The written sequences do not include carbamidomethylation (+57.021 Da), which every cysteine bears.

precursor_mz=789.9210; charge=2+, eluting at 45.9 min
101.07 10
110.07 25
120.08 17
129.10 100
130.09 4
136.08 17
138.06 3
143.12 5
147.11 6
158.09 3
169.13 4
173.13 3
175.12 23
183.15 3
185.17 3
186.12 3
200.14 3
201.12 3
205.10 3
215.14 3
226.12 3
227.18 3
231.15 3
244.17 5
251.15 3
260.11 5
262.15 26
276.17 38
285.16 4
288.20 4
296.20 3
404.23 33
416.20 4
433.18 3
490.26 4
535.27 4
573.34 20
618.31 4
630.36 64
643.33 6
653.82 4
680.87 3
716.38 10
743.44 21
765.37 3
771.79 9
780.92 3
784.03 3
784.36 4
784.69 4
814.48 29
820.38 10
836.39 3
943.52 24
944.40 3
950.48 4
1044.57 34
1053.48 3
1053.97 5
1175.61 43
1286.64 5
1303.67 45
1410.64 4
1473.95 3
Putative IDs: {"FKQMTEAIGPSTIR": "99%"}
PTMs: none | Molecular formula: C69H115N19O21S | Calculated mass: 1577.8236 Da | Error: +2.5 ppm | Explained intensity: 60% | Bond coverage: 11 of 13 | Source protein: Major vault protein (MVP, Q14764) | Location: 795-808 | Neutral mass: 1577.827 Da | Stretches of unproven order: P10-T12
Peak assignments: {"175.12": "y1", "288.20": "y2", "573.34": "y5", "630.36": "y6", "743.44": "y7", "814.48": "y8", "943.52": "y9", "1044.57": "y10", "1175.61": "y11", "1303.67": "y12", "716.38": "y13^2", "276.17": "b2", "404.23": "b3", "535.27": "b4", "765.37": "b6", "836.39": "b7", "158.09": "y1-NH3", "1286.64": "y12-NH3", "643.33": "y12-H2O^2", "618.31": "b5-H2O", "780.92": "precursor-H2O^2", "215.14": "internal TI", "260.11": "internal QM", "101.07": "imm Q", "120.08": "imm F"}

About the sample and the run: Sample species: Homo sapiens. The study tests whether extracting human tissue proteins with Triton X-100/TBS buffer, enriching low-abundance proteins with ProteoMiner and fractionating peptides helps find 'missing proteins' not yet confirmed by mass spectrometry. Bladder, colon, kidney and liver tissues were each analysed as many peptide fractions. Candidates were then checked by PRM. Conditions of this sample: material: kidney tissue; method: LC-MS/MS, Q Exactive HF. Proteolysis was carried out with trypsin. Peptide fragmentation: HCD.